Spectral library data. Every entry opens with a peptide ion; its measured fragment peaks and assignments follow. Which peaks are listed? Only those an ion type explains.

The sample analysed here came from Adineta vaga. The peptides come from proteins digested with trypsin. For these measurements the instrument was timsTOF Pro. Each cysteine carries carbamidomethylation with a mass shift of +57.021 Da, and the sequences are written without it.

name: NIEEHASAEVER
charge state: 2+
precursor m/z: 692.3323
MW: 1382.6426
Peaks
228.133 : 12 [b2] / 357.176 : 24 [b3] / 486.223 : 10 [b4] / 569.760 : 20 [y10-H2O++] / 595.285 : 18 [a5] /
603.313 : 18 [y5] / 623.278 : 39 [b5] / 666.323 : 11 [a6] / 683.318 : 103 [p-H2O++] / 690.344 : 84 [y6] /
694.317 : 28 [b6] / 761.380 : 148 [y7] / 781.346 : 10 [b7] / 898.439 : 129 [y8] / 981.421 : 13 [b9] /
1027.479 : 72 [y9] / 1156.526 : 158 [y10] / 1269.607 : 44 [y11] / 1383.654 : 1000 [p]
END
How sure: 99%

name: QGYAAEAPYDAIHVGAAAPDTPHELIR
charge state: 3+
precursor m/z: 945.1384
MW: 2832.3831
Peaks
349.152 : 79 [b3] / 403.162 : 142 [b4-NH3] / 420.187 : 45 [b4] / 474.200 : 105 [b5-NH3] / 539.287 : 51 [y9++] /
603.243 : 113 [b6-NH3] / 620.267 : 54 [b6] / 673.285 : 113 [b7-H2O] / 691.305 : 158 [b7] / 697.330 : 33 [internal-PYDAIH] /
865.488 : 108 [y7] / 1077.569 : 143 [y9] / 1219.644 : 45 [y11] / 1243.135 : 136 [y24++] / 1347.704 : 51 [y13] /
1446.775 : 41 [y14] / 1468.683 : 36 [b14-H2O] / 1685.774 : 33 [b17] / 1738.825 : 86 [b18-H2O] / 1756.836 : 152 [b18] /
2046.040 : 47 [y19] / 2143.101 : 664 [y20] / 2214.129 : 487 [y21] / 2325.163 : 65 [y22-H2O] / 2343.172 : 386 [y22] /
2414.216 : 320 [y23] / 2485.254 : 317 [y24] / 2648.322 : 58 [y25] / 2649.330 : 103 [y25 M+1] / 2833.396 : 1000 [p]
END
How sure: 99%

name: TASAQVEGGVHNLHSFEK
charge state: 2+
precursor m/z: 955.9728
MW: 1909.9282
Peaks
459.222 : 25 [b5] / 510.256 : 71 [y4] / 558.289 : 31 [b6] / 647.314 : 37 [y5] / 669.328 : 13 [b7-H2O] /
874.435 : 16 [y7] / 1011.497 : 21 [y8] / 1224.612 : 35 [y11] / 1353.654 : 17 [y12] / 1354.655 : 17 [y12 M+1] /
1580.791 : 24 [y14] / 1738.858 : 56 [y16] / 1764.834 : 26 [b17] / 1910.939 : 1000 [p]
END
How sure: 99%

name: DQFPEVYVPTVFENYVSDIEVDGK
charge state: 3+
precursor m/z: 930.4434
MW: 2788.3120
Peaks
244.094 : 146 [b2] / 319.161 : 106 [y3] / 391.163 : 380 [b3] / 418.232 : 114 [y4] / 547.272 : 198 [y5] /
574.291 : 190 [internal-PTVFE] / 588.303 : 243 [internal-PEVYV] / 688.330 : 290 [a6] / 716.326 : 287 [b6] / 775.382 : 229 [y7] /
851.394 : 200 [a7] / 862.417 : 1000 [y8] / 879.387 : 435 [b7] / 950.465 : 193 [a8] / 961.482 : 556 [y9] /
978.460 : 949 [b8] / 1238.595 : 292 [y11] / 1257.620 : 157 [b11-H2O] / 1514.708 : 210 [y13] / 1793.848 : 167 [y16-H2O] /
1811.870 : 922 [y16] / 1828.844 : 171 [b15] / 1910.936 : 264 [y17] / 2073.992 : 234 [y18] / 2381.157 : 176 [y21-H2O] /
2399.169 : 792 [y21] / 2546.237 : 422 [y22]
END
How sure: 99%